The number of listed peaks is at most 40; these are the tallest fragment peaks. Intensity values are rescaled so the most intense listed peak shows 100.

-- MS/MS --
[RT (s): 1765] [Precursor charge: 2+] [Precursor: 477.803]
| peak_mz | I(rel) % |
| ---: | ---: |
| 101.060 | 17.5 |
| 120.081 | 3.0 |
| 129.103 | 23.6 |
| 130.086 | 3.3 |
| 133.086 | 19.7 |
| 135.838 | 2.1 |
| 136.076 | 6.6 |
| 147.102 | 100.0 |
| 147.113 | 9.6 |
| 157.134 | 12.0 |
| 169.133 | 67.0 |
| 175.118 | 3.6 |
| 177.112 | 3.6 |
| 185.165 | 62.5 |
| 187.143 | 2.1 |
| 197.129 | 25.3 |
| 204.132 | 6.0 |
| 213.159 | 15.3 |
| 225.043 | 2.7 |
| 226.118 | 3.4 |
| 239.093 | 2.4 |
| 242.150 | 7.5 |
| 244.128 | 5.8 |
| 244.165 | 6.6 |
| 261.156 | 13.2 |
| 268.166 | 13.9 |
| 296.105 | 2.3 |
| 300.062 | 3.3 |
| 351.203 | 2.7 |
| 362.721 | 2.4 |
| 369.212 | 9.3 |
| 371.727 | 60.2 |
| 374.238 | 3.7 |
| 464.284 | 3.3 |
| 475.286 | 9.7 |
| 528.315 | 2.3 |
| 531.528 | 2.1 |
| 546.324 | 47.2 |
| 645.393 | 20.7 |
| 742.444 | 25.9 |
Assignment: LVPVATLNK
Est. probability: 0.99
Could also be: none
PTMs: none
Formula: C44H79N11O12
Theoretical neutral mass: 953.5910 Da
Bonds covered: 7 of 8
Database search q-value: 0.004
Precursor neutral mass: 953.591 Da
Order taken from the database: L1-V2
Peak annotations:
* 169.13 = internal VP-CO
* 185.17 = a2
* 371.73 = y7++
* 546.32 = y5
* 742.44 = y7
* 197.13 = internal VP
* 129.10 = y1-H2O
* 645.39 = y6
* 213.16 = b2
* 268.17 = internal PVA
* 261.16 = y2
* 475.29 = y4
* 147.11 = y1
* 369.21 = internal PVAT
* 244.13 = y2-NH3
* 374.24 = y3
* 130.09 = y1-NH3
* 362.72 = y7-H2O++
* 528.32 = y5-H2O

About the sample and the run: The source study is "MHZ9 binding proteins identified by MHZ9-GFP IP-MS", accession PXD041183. Taxonomy: Oryza sativa. The sample: material: etiolated seedlings; treatment: ethylene; dose: 10 μL/L; time: 8 h ethylene, 2-day-old seedlings; extract: GFP-Trap immunoprecipitation. Digest: trypsin. Acquired on Q Exactive.